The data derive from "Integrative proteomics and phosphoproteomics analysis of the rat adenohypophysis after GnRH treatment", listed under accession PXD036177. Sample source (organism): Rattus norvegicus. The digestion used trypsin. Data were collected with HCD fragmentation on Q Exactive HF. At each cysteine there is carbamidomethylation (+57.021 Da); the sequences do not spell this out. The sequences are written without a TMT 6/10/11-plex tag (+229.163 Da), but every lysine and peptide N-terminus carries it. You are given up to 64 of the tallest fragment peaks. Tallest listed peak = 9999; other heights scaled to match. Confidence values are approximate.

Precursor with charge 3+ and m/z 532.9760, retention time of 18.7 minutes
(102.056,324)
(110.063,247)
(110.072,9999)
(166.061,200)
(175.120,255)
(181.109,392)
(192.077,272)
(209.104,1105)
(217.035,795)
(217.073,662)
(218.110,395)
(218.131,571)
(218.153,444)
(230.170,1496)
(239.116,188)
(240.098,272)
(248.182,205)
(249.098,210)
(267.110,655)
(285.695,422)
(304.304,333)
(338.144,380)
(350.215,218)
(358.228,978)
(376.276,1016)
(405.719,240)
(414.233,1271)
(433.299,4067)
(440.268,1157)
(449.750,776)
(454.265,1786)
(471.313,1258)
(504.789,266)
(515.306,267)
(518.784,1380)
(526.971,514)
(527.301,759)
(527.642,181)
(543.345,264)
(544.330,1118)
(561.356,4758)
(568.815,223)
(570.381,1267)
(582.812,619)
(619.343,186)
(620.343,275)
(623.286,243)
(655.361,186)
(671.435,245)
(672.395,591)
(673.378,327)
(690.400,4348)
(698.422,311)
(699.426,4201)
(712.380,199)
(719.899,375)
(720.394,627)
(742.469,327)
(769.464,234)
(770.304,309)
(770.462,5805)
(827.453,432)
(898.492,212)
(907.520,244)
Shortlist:
1) QLVEAHEQGK (prob. 99%)
Molecular formula: C64[13C]8H119N17[15N]2O21
Theoretical neutral mass: 1595.9037 Da
Precursor mass error: +1.5 ppm
Intensity explained: 84%
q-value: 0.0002
Neutral mass: 1595.906 Da
Order not shown by the fragments: none
Fragment assignments: 102.056: E immonium, 110.072: H immonium, 181.109: int AH-CO, 209.104: int AH, 230.170: intact tag, 239.116: int HE-CO, 249.098: int HE-H2O, 267.110: int HE, 338.144: int EAH, 358.228: b1, 376.276: y1, 405.719: y5-NH3^2, 414.233: y5^2, 433.299: y2, 449.750: y6^2, 454.265: b6^2, 471.313: b2, 518.784: b7^2, 526.971: precursor-H2O^3, 527.301: precursor-NH3^3, 543.345: y3-H2O, 544.330: y3-NH3, 561.356: y3, 570.381: b3, 582.812: b8^2, 620.343: y9^2, 672.395: y4-H2O, 673.378: y4-NH3, 690.400: y4, 699.426: b4, 742.469: a5, 770.462: b5, 827.453: y5, 898.492: y6, 907.520: b6